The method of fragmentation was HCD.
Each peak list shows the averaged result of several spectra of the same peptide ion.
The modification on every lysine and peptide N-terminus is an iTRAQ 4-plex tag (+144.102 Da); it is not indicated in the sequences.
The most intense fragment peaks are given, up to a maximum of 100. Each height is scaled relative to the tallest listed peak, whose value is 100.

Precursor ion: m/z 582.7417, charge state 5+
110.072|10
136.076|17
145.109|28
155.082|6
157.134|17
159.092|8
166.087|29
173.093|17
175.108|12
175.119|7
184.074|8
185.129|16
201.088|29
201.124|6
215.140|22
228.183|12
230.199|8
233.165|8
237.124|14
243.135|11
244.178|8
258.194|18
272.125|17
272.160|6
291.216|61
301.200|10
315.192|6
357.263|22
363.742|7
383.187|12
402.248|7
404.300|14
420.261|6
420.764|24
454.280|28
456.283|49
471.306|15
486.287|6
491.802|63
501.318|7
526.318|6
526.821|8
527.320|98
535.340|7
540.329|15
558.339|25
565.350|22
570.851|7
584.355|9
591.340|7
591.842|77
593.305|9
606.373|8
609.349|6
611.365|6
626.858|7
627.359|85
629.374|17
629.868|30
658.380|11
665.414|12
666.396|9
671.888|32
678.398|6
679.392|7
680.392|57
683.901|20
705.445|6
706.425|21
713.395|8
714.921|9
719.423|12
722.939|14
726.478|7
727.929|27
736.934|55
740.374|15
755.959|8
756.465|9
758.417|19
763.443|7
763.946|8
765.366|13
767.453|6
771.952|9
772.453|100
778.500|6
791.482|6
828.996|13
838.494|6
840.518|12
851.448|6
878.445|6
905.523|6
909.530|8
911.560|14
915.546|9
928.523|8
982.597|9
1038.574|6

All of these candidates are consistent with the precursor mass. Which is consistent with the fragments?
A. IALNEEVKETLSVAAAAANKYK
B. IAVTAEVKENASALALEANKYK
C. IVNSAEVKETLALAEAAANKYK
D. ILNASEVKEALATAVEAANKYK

C: IVNSAEVKETLALAEAAANKYK.

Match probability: 99%
Fragment ions:
136.076	imm. Y
145.109	whole tag
157.134	int LA-CO
173.093	int AE-CO
185.129	int LA
201.088	int AE
215.140	int TL
230.199	a1
258.194	b1
272.125	int AEA
291.216	y1
357.263	b2
363.742	y3(2+)
402.248	int KE
420.764	y4(2+)
454.280	y2
456.283	y5(2+)
471.306	b3
491.802	y6(2+)
501.318	int EVK
527.320	y7(2+)
540.329	b4-H2O
558.339	b4
565.350	b8(2+)
591.842	y8(2+)
611.365	b5-H2O
627.359	y9(2+)
629.374	b5
629.868	b9(2+)
680.392	b10(2+)
683.901	y10(2+)
719.423	y11(2+)
726.478	y3
727.929	b11-H2O(2+)
736.934	b11(2+)
758.417	b6
763.443	b12-H2O(2+)
763.946	b12-NH3(2+)
767.453	y12-NH3(2+)
772.453	b12(2+)
828.996	b13(2+)
840.518	y4
911.560	y5
982.597	y6